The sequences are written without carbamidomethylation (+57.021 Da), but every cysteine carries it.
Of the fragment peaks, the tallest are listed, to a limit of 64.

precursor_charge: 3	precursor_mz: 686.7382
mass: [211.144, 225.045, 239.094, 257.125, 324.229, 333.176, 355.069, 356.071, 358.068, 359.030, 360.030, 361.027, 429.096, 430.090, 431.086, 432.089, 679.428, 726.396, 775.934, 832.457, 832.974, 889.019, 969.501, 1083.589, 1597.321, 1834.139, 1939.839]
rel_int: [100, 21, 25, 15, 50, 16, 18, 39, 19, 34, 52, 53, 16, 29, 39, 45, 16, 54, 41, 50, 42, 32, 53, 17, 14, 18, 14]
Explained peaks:
y3	333.18
y8	969.50
y13^2	726.40
y14^2	775.93
y16^2	889.02
int. GAQ	257.13
int. LPL	324.23
What it could be: {"ALPLIVGAQLIHADK[Lactyl]LGEK": "40%"}

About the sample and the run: Organism: Homo sapiens. The sample: strain: HepG2; material: cells; health: hepatoblastoma; genotype: SIRT1 knockout; extract: lysine lactylation peptide enrichment (pan anti-Kla). Peptides were generated by digestion with trypsin. Fragmentation: HCD; instrument: Q Exactive HF.